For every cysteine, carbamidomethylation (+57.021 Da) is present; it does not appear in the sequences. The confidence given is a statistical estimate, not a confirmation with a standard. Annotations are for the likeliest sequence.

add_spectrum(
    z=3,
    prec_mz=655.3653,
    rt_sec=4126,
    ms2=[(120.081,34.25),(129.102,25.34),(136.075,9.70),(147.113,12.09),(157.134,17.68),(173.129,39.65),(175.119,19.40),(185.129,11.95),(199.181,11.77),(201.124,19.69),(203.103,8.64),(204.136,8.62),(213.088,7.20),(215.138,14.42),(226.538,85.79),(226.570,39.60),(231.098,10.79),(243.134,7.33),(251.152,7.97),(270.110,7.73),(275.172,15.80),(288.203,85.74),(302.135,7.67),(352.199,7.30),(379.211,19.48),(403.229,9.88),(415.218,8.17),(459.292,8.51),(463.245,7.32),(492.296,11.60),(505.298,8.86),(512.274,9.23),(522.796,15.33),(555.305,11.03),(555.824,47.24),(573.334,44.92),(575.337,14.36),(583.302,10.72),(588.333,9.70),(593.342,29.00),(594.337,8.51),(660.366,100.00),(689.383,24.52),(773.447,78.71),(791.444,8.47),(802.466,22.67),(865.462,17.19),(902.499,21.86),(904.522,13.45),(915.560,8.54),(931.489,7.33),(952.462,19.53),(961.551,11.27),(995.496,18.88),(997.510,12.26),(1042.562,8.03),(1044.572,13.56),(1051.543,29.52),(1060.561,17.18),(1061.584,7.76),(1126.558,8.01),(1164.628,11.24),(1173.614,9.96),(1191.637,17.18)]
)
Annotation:
175.119: y1+
288.203: y2+
403.229: y3+
573.334: y5+
660.366: y6+
773.447: y7+
902.499: y8+
1060.561: y10+
379.211: b3+
492.296: b4+
593.342: b5+
791.444: b7+
904.522: b8+
961.551: b9+
1191.637: b11+
1042.562: y10-H2O+
575.337: b5-H2O+
1044.572: b10-H2O+
522.796: b10-H2O++
1173.614: b11-H2O+
173.129: IS-CO internal
201.124: IS internal
203.103: TE-CO internal
213.088: TE-H2O internal
215.138: LT internal
231.098: TE internal
243.134: EI internal
251.152: HL internal
352.199: HLT internal
ID: IQHLTPTLGTEISGIDLR (prob. 0.99)
Formula: C86H146N24O28 | Theoretical neutral mass: 1963.0738 Da | Precursor mass error: +0.1 ppm | Matched intensity: 53% | Cleavages seen: 13 of 17 | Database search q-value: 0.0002 | From protein: TauD/TfdA-like domain-containing protein (FOMPIDRAFT_1059637, S8FU14) | Residues: 90-107

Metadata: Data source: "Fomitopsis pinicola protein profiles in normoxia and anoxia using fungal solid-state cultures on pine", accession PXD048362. Species: Fomitopsis pinicola. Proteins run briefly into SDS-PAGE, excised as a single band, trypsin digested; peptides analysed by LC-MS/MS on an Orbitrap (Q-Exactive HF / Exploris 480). Enzyme used for proteolysis: trypsin. Acquisition instrument: Orbitrap Exploris 480.